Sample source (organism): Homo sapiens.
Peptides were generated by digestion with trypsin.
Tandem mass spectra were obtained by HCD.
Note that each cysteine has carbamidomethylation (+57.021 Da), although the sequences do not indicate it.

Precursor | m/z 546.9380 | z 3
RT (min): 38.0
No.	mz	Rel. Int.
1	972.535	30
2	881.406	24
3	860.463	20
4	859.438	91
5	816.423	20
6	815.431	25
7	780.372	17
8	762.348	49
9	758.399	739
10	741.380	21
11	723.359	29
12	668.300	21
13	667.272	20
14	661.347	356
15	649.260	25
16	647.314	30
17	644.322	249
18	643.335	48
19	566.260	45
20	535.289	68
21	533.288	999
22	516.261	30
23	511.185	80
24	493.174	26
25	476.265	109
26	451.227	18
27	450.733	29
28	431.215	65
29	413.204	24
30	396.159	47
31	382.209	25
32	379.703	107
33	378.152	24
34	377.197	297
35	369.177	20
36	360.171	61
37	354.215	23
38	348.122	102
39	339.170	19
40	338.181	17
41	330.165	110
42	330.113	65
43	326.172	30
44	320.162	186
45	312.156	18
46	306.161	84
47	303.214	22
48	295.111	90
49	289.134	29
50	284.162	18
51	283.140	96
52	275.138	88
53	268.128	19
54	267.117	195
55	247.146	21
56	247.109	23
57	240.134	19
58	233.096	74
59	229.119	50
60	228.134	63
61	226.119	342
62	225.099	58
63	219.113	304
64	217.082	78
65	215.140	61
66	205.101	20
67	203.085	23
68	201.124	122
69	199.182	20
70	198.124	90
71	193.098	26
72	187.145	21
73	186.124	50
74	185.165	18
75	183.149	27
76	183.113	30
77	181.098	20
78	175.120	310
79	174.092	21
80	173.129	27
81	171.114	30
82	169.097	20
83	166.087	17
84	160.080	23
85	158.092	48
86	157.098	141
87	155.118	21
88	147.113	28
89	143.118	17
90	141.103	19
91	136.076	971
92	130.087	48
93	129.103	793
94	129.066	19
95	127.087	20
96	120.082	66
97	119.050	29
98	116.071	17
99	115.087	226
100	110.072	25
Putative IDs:
* GVYMTDITPQGVAMR 0.99
Molecular formula: C70H115N19O22S2 | Explained intensity: 80% | Backbone bonds with an ion: 11 of 14 | Neutral mass: 1637.792 Da | Residues the ladder does not order: G1-V2, M4-D6
Fragment assignments: {"a2": 129.103, "immonium Y": 136.076, "int VA-CO": 143.118, "b2": 157.098, "y1-NH3": 158.092, "int VA": 171.114, "y1": 175.120, "int IT-CO": 187.145, "int PQ-CO": 198.124, "int DI-CO": 201.124, "int AM": 203.085, "int MT-CO": 205.101, "int IT": 215.140, "int TD": 217.082, "int PQ": 226.119, "int GVA": 228.134, "int DI": 229.119, "int MT": 233.096, "int YM-CO": 267.117, "int PQG": 283.140, "y2-NH3": 289.134, "int YM": 295.111, "y2": 306.161, "int TDI-H2O": 312.156, "b3": 320.162, "int MTD-H2O": 330.113, "int TDI": 330.165, "int MTD": 348.122, "y3-NH3": 360.171, "y3": 377.197, "int YMT-H2O": 378.152, "y7^2": 379.703, "int PQGV": 382.209, "int YMT": 396.159, "int TDIT": 431.215, "y4": 476.265, "int YMTD": 511.185, "y5-NH3": 516.261, "y5": 533.288, "y6-NH3": 644.322, "b6-H2O": 649.260, "y6": 661.347, "b6": 667.272, "y7-NH3": 741.380, "y7": 758.399, "b7-H2O": 762.348, "b7": 780.372, "y8": 859.438, "b8": 881.406, "y9": 972.535}